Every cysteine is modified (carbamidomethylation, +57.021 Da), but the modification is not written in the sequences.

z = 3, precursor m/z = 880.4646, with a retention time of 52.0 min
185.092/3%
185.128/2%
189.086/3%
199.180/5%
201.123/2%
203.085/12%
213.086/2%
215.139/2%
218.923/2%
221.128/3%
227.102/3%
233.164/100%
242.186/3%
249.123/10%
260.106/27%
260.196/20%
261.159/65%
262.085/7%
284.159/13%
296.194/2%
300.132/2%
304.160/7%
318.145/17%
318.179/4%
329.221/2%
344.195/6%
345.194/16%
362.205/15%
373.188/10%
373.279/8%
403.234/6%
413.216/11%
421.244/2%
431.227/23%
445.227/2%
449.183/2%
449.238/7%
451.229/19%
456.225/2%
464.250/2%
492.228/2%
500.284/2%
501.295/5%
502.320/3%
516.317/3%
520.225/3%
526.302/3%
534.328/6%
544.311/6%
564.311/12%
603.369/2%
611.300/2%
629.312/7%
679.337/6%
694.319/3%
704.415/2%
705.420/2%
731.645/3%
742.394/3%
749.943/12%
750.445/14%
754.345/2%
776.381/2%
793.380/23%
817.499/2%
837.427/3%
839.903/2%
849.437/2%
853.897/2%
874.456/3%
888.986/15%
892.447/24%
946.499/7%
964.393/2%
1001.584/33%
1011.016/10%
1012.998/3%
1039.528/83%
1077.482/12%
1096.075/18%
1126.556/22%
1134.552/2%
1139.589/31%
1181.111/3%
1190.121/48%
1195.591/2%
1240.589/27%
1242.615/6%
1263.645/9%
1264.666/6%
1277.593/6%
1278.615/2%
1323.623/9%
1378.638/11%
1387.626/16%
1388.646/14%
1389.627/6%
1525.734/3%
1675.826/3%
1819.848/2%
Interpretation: IFTSIGEDYDERVLPSITTEILK (prob. 99%)
Mods: none
Monoisotopic mass: 2638.3742 Da
Precursor error: -0.8 ppm
Intensity explained: 57%
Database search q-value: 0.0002
Source protein: Prohibitin 1 (PHB1, P35232)
Species: Homo sapiens
Measured neutral mass: 2638.372 Da
Residues whose order the peaks leave open: Y9-D10, E11-L14, P15-S16, L22-K23
Identified fragments:
260.196  y2
373.279  y3
502.320  y4
603.369  y5
704.415  y6
817.499  y7
1001.584  y9
501.295  y9²⁺
749.943  y13²⁺
888.986  y15²⁺
946.499  y16²⁺
1011.016  y17²⁺
1039.528  y18²⁺
1096.075  y19²⁺
1139.589  y20²⁺
1190.121  y21²⁺
1263.645  y22²⁺
261.159  b2
362.205  b3
449.238  b4
242.186  y2-H2O
1181.111  y21-H2O²⁺
344.195  b3-H2O
431.227  b4-H2O
544.311  b5-H2O
233.164  a2
421.244  a4
874.456  parent-H2O³⁺
185.092  internal PS
189.086  internal TS
201.123  internal SI
215.139  internal IT
221.128  internal FT-CO
249.123  internal FT
445.227  internal ITTE
629.312  internal PSITTE
750.445  y13²⁺ M+1

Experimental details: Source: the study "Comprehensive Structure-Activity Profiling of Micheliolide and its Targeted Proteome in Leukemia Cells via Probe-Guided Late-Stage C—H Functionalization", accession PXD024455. Organism: Homo sapiens. The digest was prepared with trypsin. Fragmentation by HCD; spectra measured on Q Exactive Plus.